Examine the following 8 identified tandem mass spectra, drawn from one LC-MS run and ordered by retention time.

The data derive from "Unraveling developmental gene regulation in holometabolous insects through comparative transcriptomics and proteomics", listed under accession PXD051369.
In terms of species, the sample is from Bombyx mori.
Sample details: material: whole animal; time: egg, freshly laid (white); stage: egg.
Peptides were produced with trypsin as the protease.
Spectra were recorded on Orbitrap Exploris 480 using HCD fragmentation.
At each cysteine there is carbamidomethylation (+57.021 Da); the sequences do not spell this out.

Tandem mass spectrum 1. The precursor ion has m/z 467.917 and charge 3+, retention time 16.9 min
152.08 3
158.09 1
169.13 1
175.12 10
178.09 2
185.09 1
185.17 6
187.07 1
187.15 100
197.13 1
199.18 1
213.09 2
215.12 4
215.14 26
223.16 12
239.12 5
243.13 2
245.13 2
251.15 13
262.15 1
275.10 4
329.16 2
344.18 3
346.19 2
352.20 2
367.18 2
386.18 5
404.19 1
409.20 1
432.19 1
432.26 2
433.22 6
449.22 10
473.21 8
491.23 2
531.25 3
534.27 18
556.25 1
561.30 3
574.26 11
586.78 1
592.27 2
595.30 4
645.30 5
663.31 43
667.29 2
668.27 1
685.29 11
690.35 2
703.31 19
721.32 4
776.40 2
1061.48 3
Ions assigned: 432.26 = y3 +ERK, 561.30 = y4 +E, 690.35 = y5 +E, 1061.48 = y9, 531.25 = y9^2+, 595.30 = y10^2+ +K, 586.78 = y10-NH3^2+, 185.17 = a2
First choice: VLKGEANEEERK (0.90)
PTMs: none
Bonds covered: 5 of 11
Residues whose order the peaks leave open: V1-L2, G4-N7, E10-K12

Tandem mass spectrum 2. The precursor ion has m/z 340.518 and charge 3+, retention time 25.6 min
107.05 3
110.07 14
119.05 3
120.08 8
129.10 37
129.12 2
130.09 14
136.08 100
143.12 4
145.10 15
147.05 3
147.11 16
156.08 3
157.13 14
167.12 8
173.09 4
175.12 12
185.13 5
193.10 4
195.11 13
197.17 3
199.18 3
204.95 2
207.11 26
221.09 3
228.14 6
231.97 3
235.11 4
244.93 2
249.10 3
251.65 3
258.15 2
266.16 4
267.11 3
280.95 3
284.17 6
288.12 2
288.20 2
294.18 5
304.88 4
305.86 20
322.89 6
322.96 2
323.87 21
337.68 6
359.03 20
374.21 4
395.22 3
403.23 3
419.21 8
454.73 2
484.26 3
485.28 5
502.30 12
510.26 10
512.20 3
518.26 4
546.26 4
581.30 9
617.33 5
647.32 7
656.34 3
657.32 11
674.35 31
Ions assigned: 147.11 = y1 +K, 284.17 = y2 +H, 207.11 = y3^2+ +E, 484.26 = y4 +A, 647.32 = y5 +Y, 129.10 = y1-H2O, 130.09 = y1-NH3, 266.16 = y2-H2O, 110.07 = imm H, 136.08 = imm Y
First choice: MKIYAEHK (0.98)
PTMs: none
Bonds covered: 5 of 7
Residues whose order the peaks leave open: M1-I3

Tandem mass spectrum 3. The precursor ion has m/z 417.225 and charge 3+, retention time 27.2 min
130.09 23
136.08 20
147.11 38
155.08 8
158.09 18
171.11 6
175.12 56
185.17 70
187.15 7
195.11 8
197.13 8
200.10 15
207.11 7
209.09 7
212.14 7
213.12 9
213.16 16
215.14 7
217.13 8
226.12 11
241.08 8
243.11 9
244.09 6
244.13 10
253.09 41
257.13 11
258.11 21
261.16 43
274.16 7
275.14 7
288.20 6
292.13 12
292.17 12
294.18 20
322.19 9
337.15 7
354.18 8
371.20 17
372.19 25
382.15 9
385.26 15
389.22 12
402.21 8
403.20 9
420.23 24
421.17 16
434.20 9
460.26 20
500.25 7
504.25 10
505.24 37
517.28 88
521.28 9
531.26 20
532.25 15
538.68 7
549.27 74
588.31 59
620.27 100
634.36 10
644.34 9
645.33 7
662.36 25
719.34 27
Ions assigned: 147.11 = y1 +K, 261.16 = y2 +N, 389.22 = y3 +Q, 195.11 = y3^2+, 460.26 = y4 +A, 517.28 = y5 +G, 588.31 = y6 +A, 292.17 = b2 +KY, 420.23 = b3 +Q, 549.27 = b4 +E, 275.14 = b4^2+, 662.36 = b5 +L, 130.09 = y1-NH3, 244.13 = y2-NH3, 371.20 = y3-H2O, 372.19 = y3-NH3, 500.25 = y5-NH3, 274.16 = b2-H2O, 402.21 = b3-H2O, 403.20 = b3-NH3, 531.26 = b4-H2O, 532.25 = b4-NH3, 644.34 = b5-H2O, 645.33 = b5-NH3, 521.28 = a4, 634.36 = a5, 200.10 = int. AQ, 243.11 = int. QN, 257.13 = int. GAQ, 258.11 = int. QE, 292.13 = int. YQ, 136.08 = imm Y
First choice: KYQELAGAQNK (0.99)
PTMs: none
Bonds covered: 9 of 10
Residues whose order the peaks leave open: K1-Y2
Likely also present: IVDASGDR/2 at m/z 416.71, with 175.12 = y1, 213.16 = b2, 434.20 = y4, 505.24 = y5, 620.27 = y6, 719.34 = y7

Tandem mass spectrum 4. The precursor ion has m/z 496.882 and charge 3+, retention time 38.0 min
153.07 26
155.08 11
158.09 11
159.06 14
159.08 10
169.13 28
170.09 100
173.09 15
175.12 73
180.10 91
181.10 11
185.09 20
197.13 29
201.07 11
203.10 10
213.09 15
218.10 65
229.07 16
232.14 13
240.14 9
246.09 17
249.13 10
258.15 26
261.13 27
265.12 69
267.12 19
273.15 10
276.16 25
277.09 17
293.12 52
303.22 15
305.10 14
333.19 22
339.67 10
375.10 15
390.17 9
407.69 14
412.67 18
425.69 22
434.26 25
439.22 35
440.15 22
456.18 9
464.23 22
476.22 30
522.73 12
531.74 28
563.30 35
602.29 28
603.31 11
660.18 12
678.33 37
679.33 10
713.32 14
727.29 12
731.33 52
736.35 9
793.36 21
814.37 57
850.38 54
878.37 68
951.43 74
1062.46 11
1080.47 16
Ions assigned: 175.12 = y1 +R, 303.22 = y2 +K, 434.26 = y3 +M, 563.30 = y4 +E, 678.33 = y5 +D, 339.67 = y5^2+, 793.36 = y6 +D, 850.38 = y7 +G, 425.69 = y7^2+, 951.43 = y8 +T, 476.22 = y8^2+, 1080.47 = y9 +E, 246.09 = b2 +NM, 158.09 = y1-NH3, 273.15 = y4-H2O^2+, 1062.46 = y9-H2O, 531.74 = y9-H2O^2+, 229.07 = b2-NH3, 218.10 = a2
First choice: NMYETGDDEMKR (0.90)
PTMs: none
Bonds covered: 10 of 11
Residues whose order the peaks leave open: N1-M2
Likely also present: IM(ox)EYYEK/2 at m/z 496.23, with 261.13 = b2, 276.16 = y2, 390.17 = b3, 439.22 = y3, 602.29 = y4, 731.33 = y5, 878.37 = y6

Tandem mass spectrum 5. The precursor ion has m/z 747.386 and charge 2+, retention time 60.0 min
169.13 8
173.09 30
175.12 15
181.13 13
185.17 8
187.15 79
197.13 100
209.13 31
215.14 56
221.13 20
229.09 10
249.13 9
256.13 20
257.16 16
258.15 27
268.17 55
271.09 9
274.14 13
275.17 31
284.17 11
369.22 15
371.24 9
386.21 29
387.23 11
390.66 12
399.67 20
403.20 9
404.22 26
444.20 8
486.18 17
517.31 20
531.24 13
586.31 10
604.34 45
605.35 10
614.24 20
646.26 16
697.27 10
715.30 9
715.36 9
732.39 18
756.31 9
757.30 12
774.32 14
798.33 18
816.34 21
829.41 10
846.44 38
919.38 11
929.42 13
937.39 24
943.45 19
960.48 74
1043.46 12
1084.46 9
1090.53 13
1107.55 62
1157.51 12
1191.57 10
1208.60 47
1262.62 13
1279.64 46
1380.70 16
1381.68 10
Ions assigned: 275.17 = y2 +QK, 404.22 = y3 +E, 517.31 = y4 +L, 604.34 = y5 +S, 732.39 = y6 +Q, 846.44 = y7 +N, 960.48 = y8 +N, 1107.55 = y9 +F, 1208.60 = y10 +T, 1279.64 = y11 +A, 1380.70 = y12 +T, 215.14 = b2 +IT, 387.23 = b4 +AT, 257.16 = y2-H2O, 258.15 = y2-NH3, 386.21 = y3-H2O, 715.36 = y6-NH3, 829.41 = y7-NH3, 943.45 = y8-NH3, 1090.53 = y9-NH3, 1191.57 = y10-NH3, 1262.62 = y11-NH3, 197.13 = b2-H2O, 268.17 = b3-H2O, 369.22 = b4-H2O, 187.15 = a2, 173.09 = int. TA, 221.13 = int. TF-CO, 229.09 = int. NN, 249.13 = int. TF, 256.13 = int. TAT-H2O, 274.14 = int. TAT
First choice: ITATFNNQSLEQK (0.99)
PTMs: none
Bonds covered: 11 of 12
Residues whose order the peaks leave open: Q12-K13

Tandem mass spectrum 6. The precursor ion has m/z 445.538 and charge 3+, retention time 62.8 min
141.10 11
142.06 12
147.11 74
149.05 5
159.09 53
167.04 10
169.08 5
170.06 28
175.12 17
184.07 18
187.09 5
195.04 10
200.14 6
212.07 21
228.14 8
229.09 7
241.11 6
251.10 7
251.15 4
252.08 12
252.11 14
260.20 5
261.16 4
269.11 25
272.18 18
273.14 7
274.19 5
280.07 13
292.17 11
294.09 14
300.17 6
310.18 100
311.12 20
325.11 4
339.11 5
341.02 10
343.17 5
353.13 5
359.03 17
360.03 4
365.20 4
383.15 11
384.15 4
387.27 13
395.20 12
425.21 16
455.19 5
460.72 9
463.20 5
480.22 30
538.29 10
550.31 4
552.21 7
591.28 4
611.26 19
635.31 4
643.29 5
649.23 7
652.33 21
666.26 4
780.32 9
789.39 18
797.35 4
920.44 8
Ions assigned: 147.11 = y1 +K, 310.18 = y2 +Y, 425.21 = y3 +D, 538.29 = y4 +L, 652.33 = y5 +N, 789.39 = y6 +H, 395.20 = y6^2+, 920.44 = y7 +M, 460.72 = y7^2+, 229.09 = b2 +NN, 292.17 = y2-H2O, 635.31 = y5-NH3, 212.07 = b2-NH3, 666.26 = b5-NH3, 200.14 = int. NL-CO, 228.14 = int. NL, 241.11 = int. MH-CO, 252.11 = int. HN, 269.11 = int. MH, 343.17 = int. NLD, 365.20 = int. HNL, 383.15 = int. MHN, 455.19 = int. WMH, 480.22 = int. HNLD, 159.09 = imm W
First choice: NNWMHNLDYK (0.99)
PTMs: none
Bonds covered: 8 of 9
Residues whose order the peaks leave open: none

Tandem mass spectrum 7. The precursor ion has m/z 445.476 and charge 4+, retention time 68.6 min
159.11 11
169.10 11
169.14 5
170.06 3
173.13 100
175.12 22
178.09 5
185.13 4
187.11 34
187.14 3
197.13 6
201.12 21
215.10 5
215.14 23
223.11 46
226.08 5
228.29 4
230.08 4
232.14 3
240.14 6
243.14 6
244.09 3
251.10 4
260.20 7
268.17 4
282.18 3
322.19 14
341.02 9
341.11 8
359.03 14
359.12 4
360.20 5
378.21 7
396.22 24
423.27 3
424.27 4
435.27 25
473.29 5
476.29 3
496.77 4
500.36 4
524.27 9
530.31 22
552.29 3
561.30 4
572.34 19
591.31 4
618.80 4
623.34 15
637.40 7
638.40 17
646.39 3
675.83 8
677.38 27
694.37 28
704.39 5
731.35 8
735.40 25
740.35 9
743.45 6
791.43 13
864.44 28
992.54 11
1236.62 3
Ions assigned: 175.12 = y1 +R, 322.19 = y2 +F, 435.27 = y3 +L, 572.34 = y4 +H, 735.40 = y5 +Y, 864.44 = y6 +E, 992.54 = y7 +K, 496.77 = y7^2+, 561.30 = y8^2+ +E, 618.80 = y9^2+ +D, 675.83 = y10^2+ +N, 740.35 = y11^2+ +E, 187.11 = b2 +VS, 552.29 = y8-H2O^2+, 731.35 = y11-H2O^2+, 169.10 = b2-H2O, 282.18 = b3-H2O, 159.11 = a2, 341.11 = int. END-H2O, 359.12 = int. END
First choice: VSLENDEKEYHLFR (0.99)
PTMs: none
Bonds covered: 12 of 13
Residues whose order the peaks leave open: V1-S2

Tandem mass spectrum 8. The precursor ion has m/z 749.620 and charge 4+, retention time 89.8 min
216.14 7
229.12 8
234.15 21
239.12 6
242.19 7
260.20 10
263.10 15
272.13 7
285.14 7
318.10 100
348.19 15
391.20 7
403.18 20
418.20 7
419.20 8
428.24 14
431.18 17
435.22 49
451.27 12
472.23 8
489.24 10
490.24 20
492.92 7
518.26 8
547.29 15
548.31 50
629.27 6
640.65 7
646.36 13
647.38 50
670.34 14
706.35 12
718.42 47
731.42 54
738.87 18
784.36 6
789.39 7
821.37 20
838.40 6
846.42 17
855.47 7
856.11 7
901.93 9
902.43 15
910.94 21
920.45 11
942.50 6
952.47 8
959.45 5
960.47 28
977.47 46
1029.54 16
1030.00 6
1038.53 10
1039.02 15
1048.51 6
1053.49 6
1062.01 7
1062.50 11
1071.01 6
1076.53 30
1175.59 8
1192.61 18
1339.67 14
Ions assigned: 234.15 = y2 +SK, 348.19 = y3 +N, 435.22 = y4 +S, 548.31 = y5 +I, 647.38 = y6 +V, 718.42 = y7 +A, 855.47 = y8 +H, 428.24 = y8^2+, 942.50 = y9 +S, 1029.54 = y10 +S, 1192.61 = y11 +Y, 1339.67 = y12 +F, 670.34 = y12^2+, 738.87 = y13^2+ +H, 492.92 = y13^3+, 789.39 = y14^2+ +T, 846.42 = y15^2+ +N, 910.94 = y16^2+ +E, 960.47 = y17^2+ +V, 640.65 = y17^3+, 1038.53 = y19^2+ +GV, 318.10 = b3 +SDD, 431.18 = b4 +I, 706.35 = b6 +KF, 821.37 = b7 +D, 920.45 = b8 +V, 977.47 = b9 +G, 489.24 = b9^2+, 1076.53 = b10 +V, 902.43 = b16^2+, 1071.01 = b19^2+ +YSS, 216.14 = y2-H2O, 418.20 = y4-NH3, 901.93 = y16-H2O^2+, 1030.00 = y19-NH3^2+, 959.45 = b9-H2O, 1062.50 = b19-NH3^2+, 403.18 = a4, 229.12 = int. DI, 239.12 = int. TH, 242.19 = int. IK, 263.10 = int. FD, 272.13 = int. DVG, 285.14 = int. HF, 391.20 = int. KFD, 419.20 = int. FDVG, 1039.02 = y19^2+ M+1
First choice: SDDIKFDVGVVENTHFYSSHAVISNSK (0.99)
PTMs: none
Bonds covered: 22 of 26
Residues whose order the peaks leave open: S1-D3, K5-F6, S26-K27